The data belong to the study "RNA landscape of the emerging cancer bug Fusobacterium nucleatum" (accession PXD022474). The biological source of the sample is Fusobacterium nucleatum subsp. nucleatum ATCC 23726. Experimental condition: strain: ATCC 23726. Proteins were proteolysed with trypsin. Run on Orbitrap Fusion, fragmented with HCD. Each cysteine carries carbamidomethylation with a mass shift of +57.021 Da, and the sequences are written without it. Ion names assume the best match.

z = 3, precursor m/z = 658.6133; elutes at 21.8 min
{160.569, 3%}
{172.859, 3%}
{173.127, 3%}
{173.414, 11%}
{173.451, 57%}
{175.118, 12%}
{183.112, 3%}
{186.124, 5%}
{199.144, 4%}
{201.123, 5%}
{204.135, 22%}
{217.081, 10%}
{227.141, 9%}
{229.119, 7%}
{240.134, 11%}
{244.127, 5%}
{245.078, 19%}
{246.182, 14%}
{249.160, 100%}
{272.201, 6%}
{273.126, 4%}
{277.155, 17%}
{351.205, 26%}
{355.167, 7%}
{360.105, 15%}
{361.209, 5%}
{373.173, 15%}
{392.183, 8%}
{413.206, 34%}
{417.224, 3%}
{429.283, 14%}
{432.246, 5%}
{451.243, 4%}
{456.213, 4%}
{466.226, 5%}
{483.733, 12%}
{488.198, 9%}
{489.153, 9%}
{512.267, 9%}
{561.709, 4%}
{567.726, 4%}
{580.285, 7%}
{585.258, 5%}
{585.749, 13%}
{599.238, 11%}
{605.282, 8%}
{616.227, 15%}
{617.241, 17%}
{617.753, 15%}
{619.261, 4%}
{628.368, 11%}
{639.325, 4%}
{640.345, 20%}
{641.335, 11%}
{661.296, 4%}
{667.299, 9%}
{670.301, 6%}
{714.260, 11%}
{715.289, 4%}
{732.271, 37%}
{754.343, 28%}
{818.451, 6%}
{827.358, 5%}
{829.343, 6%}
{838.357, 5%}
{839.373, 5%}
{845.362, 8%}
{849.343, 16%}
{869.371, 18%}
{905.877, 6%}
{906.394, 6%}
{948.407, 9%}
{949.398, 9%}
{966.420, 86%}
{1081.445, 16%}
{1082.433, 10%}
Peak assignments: 186.124 = y2-H2O, 204.135 = y2, 249.160 = a2, 277.155 = b2, 351.205 = y3, 360.105 = internal DED, 373.173 = internal DEK, 392.183 = b3, 456.213 = internal KDPN(deam), 466.226 = y4, 488.198 = internal DEKD, 605.282 = y11(2+), 616.227 = internal PN(deam)SSND, 667.299 = y6, 754.343 = y7, 849.343 = y15(2+), 869.371 = y8, 905.877 = y16(2+), 948.407 = y9-H2O, 949.398 = y9-NH3, 966.420 = y9, 1081.445 = y10
Top candidate: YLDEDEKDPN(deam)SSNDFGK
Estimated confidence: 99%
Could also be: -
PTMs: deamidation on N10; Theoretical neutral mass: 1972.8174 Da; Error: +0.3 ppm; Backbone bonds with an ion: 12 of 16; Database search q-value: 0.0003; Protein: Glucose-1-phosphate adenylyltransferase (glgC, Q8RF63); Precursor neutral mass: 1972.818 Da